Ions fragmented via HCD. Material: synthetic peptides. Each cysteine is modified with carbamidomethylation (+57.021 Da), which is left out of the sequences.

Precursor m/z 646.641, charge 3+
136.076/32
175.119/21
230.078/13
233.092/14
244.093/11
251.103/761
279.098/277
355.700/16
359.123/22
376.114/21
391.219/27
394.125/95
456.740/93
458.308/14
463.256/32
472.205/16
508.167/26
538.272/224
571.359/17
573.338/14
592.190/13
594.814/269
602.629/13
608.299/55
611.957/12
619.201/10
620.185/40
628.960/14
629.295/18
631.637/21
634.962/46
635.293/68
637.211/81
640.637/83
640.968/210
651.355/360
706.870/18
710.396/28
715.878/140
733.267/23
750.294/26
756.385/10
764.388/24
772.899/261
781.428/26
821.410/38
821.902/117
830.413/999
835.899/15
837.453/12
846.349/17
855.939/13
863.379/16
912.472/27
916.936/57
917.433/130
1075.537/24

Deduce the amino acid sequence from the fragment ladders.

Precursor m/z 646.641, charge 3+, neutral mass 1936.901 Da.

Stepping through the y ions from the C-terminus, beginning from water plus a proton (19.018):
y1 175.119: +156.101 = R
y? 458.308: +283.189 = an unassigned stretch
y? 573.338: +115.030 = D
y? 710.396: +137.058 = H
y? 781.428: +71.032 = A
y? 912.472: +131.044 = M
y? 1075.537: +163.065 = Y
Intact peptide (MH+) less the final y ion: 862.37 = an unassigned stretch

Reading from the N-terminal end, the b series starts at a proton (1.007):
b2 279.098: +278.091 = a gap consistent with D + Y, or F + M, or M + M(+15.99)
b3 394.125: +115.027 = D
b4 508.167: +114.042 = N
b5 637.211: +129.044 = E
b6 750.294: +113.083 = L/I
b7 863.379: +113.085 = L/I

So far the sequence reads (278.091 Da)DNELLYMAHD(283.189 Da)R, with masses in place of the unread parts. Read L as L or I.

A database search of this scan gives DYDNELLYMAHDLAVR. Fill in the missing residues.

- DY: calculated 278.090, observed 278.091
- LAV: calculated 283.190, observed 283.189
Total: 1936.899 Da calculated, 1936.901 Da from the precursor.

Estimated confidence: 99%
Explained peaks: 830.413 is y14++, 251.103 is a2, 651.355 is y11++, 279.098 is b2, 594.814 is y10++, 772.899 is y13++, 538.272 is y9++, 640.968 is precursor-NH3+++, 715.878 is y12++, 821.902 is y14-NH3++, 394.125 is b3, 456.740 is y8++, 640.637 is precursor-H2O+++, 637.211 is b5, 608.299 is y15+++, 620.185 is b5-NH3, 821.410 is y14-H2O++, 136.076 is imm. Y, 710.396 is y6, 912.472 is y8, 391.219 is y7++, 508.167 is b4, 750.294 is b6, 781.428 is y7, 1075.537 is y9, 764.388 is y13-NH3++, 733.267 is b6-NH3, 359.123 is int(DNE), 175.119 is y1, 376.114 is b3-H2O, 706.870 is y12-H2O++, 846.349 is b7-NH3, 472.205 is int(DNEL), 355.700 is y6++, 863.379 is b7, 573.338 is y5, 458.308 is y4, 230.078 is int(DN), 244.093 is int(NE), 619.201 is b5-H2O